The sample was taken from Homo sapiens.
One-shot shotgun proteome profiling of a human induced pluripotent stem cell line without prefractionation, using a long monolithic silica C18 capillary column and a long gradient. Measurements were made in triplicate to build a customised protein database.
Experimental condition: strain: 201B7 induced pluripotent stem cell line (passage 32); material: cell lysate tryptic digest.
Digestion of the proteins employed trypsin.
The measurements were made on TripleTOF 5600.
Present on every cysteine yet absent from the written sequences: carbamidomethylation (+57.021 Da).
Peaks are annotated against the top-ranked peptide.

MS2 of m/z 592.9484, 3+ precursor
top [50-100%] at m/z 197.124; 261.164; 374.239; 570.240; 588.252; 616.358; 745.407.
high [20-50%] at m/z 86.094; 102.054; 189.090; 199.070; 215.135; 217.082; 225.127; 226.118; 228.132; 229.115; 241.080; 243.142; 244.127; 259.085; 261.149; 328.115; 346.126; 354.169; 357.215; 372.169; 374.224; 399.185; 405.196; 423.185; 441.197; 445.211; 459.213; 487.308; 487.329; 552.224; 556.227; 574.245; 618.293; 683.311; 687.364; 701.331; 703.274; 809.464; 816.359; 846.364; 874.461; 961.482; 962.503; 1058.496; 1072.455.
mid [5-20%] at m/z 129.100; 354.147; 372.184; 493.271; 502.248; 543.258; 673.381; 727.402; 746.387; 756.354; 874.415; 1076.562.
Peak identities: 745.407 is y6, 570.240 is b5-H2O, 616.358 is y5, 588.252 is b5, 374.239 is y3, 86.094 is imm L/I, 199.070 is internal ES-H2O, 441.197 is b4-H2O, 354.169 is b3-H2O, 215.135 is a2, 102.054 is a1, 961.482 is y8, 328.115 is internal ESE-H2O, 683.311 is b6-H2O, 487.329 is y4, 225.127 is b2-H2O, 217.082 is internal ES, 346.126 is internal ESE, 816.359 is b7, 701.331 is b6, 1058.496 is y9-H2O, 874.461 is y7, 228.132 is internal IN, 244.127 is y2-NH3, 459.213 is b4, 357.215 is y3-NH3, 372.184 is b3, 727.402 is y6-H2O, 129.100 is y1-H2O
What it could be:
1. EIESEIDSEEELINK (confidence 99%)
PTMs: none; Chemical formula: C74H121N17O33; Intensity explained: 55%; Bond coverage: 10 of 14; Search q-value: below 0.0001; Protein: DNA replication licensing factor MCM6 (MCM6, Q14566); Location: 755-769; Taxon: Homo sapiens; Measured neutral mass: 1775.823 Da; Order not shown by the fragments: E1-E3, I13-K15